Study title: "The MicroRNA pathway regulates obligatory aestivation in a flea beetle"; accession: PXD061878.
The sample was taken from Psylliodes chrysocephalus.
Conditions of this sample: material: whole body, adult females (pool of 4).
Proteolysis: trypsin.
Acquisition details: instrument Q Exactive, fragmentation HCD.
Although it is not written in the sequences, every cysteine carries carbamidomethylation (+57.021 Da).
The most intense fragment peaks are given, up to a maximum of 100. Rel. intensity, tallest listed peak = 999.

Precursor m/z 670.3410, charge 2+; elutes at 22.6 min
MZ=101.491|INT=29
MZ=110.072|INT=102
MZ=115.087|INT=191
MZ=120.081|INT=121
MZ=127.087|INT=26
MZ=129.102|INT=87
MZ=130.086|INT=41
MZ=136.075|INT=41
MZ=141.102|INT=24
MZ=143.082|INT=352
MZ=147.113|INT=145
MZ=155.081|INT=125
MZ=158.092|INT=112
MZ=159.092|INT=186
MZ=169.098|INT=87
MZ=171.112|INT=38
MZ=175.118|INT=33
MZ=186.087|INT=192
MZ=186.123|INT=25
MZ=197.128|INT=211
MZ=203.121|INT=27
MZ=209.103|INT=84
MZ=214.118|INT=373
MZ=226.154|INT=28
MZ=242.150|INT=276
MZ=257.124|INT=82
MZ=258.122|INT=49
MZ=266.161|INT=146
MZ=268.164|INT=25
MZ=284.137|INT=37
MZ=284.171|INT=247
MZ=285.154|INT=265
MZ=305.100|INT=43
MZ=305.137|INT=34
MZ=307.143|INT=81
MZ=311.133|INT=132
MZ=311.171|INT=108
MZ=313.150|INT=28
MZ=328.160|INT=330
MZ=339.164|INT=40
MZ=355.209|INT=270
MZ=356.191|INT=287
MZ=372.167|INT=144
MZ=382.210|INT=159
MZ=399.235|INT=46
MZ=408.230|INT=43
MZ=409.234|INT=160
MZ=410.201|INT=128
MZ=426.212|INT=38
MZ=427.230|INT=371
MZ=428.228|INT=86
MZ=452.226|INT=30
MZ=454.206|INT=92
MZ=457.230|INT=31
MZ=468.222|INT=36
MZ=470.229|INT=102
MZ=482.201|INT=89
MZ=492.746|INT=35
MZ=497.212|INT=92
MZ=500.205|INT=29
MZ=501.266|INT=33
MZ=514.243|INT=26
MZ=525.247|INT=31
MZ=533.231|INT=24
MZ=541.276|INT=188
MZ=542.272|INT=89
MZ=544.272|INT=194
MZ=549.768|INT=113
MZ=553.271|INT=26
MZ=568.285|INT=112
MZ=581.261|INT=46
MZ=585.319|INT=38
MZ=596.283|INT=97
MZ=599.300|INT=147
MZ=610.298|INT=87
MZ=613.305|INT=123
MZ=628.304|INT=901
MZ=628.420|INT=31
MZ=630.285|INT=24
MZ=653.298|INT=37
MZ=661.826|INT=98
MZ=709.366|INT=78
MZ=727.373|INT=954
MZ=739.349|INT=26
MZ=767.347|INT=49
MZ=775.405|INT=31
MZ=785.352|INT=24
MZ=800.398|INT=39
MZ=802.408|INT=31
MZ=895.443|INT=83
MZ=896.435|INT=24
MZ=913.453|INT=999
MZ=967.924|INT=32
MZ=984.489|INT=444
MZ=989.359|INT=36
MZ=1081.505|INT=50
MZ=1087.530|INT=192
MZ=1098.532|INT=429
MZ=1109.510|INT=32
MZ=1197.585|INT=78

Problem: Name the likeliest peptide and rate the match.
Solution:
1) AAVNAWVSADAHK [0.99]

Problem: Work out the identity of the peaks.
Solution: H immonium 110.072, a2 115.087, y1-18 129.102, y1-17 130.086, b2 143.082, y1 147.113, internal NA-28 158.092, W immonium 159.092, internal AV 171.112, internal NA 186.087, internal VN-28 186.123, internal AH 209.103, internal VN 214.118, b3 242.150, internal AW 258.122, y2-18 266.161, y2 284.171, internal AVN 285.154, b4-17 339.164, y3 355.209, b4 356.191, internal NAW 372.167, a5 399.235, b5-17 410.201, b5 427.230, y4-18 452.226, y8^2+ 457.230, y9^2+ 492.746, y5 541.276, y10^2+ 549.768, b6-17 596.283, y11^2+ 599.300, y6-18 610.298, b6 613.305, y6 628.304, parent-17^2+ 661.826, y7-18 709.366, y7 727.373, y8-18 895.443, y8-17 896.435, y8 913.453, y9 984.489, y10-17 1081.505, y10 1098.532

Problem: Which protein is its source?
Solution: Apolipophorin (PSYICH_LOCUS3168, A0A9P0CET2), residues 2181 to 2193.

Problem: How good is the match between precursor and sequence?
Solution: The theoretical value, m/z 670.3413, yields a relative error of -0.4 ppm.

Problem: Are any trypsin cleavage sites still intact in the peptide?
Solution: It has none.

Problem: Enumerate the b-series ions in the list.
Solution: b2, b3, b4, b5 and b6.